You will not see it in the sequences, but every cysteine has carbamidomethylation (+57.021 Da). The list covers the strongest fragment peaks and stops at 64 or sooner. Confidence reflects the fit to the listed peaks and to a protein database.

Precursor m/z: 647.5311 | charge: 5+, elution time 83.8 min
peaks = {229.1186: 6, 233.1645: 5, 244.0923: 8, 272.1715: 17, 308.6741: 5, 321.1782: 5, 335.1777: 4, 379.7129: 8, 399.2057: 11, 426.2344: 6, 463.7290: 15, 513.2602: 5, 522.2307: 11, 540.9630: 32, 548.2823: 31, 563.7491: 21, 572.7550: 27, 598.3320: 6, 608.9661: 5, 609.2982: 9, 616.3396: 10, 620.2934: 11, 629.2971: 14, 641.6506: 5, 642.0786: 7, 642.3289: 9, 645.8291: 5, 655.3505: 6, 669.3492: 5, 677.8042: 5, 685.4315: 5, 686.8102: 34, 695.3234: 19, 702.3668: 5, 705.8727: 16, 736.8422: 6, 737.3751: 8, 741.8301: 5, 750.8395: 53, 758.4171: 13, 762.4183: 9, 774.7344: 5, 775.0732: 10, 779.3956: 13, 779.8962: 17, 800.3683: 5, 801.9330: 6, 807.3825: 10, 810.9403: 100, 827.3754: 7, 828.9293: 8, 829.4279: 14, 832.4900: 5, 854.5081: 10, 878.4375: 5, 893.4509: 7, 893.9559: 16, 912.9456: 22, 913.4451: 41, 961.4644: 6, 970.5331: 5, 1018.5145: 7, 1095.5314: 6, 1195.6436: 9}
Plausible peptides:
* GERHFAESETLDQLPLTNPEHFGTPVIAK 90%
Modified residues: none; Theoretical neutral mass: 3232.6153 Da; Mass error: +1.2 ppm; Share of listed intensity explained: 50%; Backbone bonds with an ion: 13 of 28; Taxon: Homo sapiens; Residues whose order the peaks leave open: G1-E7, S8-E9, P19-H21, G23-K29
Fragment assignments:
ion	m/z
int LD	229.1186
int DQ	244.0923
int PLTN	426.2344
b9²⁺	522.2307
y15³⁺	540.9630
b10-H2O²⁺	563.7491
b10²⁺	572.7550
y11²⁺	598.3320
b11-H2O²⁺	620.2934
b11²⁺	629.2971
y12²⁺	655.3505
b12-H2O²⁺	677.8042
y7	685.4315
b12²⁺	686.8102
y13²⁺	705.8727
b13-H2O²⁺	741.8301
b13²⁺	750.8395
y14²⁺	762.4183
y15-H2O²⁺	801.9330
b14²⁺	807.3825
y15²⁺	810.9403
b7	827.3754
y8	832.4900
y11	1195.6436

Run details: Sampled organism(s): Homo sapiens. Recorded for this sample: strain: U2OS; treatment: hydroxyurea; time: 24 h; extract: His10-SUMO-2 conjugate purification (denaturing). The peptides result from digestion with trypsin. Fragmentation technique: HCD.